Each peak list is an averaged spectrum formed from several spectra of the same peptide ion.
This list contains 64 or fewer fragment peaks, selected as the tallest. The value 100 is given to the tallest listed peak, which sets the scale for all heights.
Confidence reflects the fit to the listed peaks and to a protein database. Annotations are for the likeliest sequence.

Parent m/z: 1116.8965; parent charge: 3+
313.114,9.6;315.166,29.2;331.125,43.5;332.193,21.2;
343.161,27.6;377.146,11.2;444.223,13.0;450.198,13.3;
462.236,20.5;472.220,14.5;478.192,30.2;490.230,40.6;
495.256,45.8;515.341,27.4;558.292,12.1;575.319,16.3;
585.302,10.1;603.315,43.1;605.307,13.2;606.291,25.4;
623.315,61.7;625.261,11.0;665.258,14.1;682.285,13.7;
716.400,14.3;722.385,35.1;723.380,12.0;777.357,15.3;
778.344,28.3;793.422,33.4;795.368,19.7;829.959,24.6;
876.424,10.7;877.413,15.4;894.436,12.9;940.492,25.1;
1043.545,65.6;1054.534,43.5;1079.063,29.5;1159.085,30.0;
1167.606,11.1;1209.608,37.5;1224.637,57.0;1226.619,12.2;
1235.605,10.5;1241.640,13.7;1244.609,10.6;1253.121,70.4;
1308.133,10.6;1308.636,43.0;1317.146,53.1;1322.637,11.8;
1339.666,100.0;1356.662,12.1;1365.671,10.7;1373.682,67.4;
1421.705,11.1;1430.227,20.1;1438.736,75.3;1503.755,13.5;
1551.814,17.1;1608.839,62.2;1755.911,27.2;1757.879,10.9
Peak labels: internal TND-H2O (313.11), a(4) (315.17), internal TND (331.13), b(4) (343.16), a(5) (462.24), b(5)-H2O (472.22), b(5) (490.23), y(4) (515.34), a(6) (575.32), b(6)-H2O (585.30), b(6) (603.32), b(7) (716.40), y(14) 2+ (829.96), y(18) 2+ (1043.55), y(19) 2+ (1079.06), y(20) 2+ (1159.09), y(21) 2+ (1209.61), y(22)-NH3 2+ (1244.61), y(22) 2+ (1253.12), y(23)-H2O 2+ (1308.13), y(23)-NH3 2+ (1308.64), y(23) 2+ (1317.15), y(24) 2+ (1373.68), y(25)-NH3 2+ (1421.71), y(25) 2+ (1430.23), y(26) 2+ (1503.76), y(15)-H2O (1755.91)
Peptide: GGDIFIIQSTC(+57.02)APTNDNLMELVVMVDALRR
Estimated probability: 90%
Mods: carbamidomethylation on C11; Molecular formula: C143H238N40O46S3; Calculated monoisotopic mass: 3347.6676 Da; Intensity explained: 46%; Cleavages seen: 11 of 29; Protein match: Ribose-phosphate pyrophosphokinase (prs, P0A717); Residues whose order the peaks leave open: G1-I4, P13-D16, N17-D26, A27-R30

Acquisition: The biological material was derived from Escherichia coli. Fragmentation = HCD.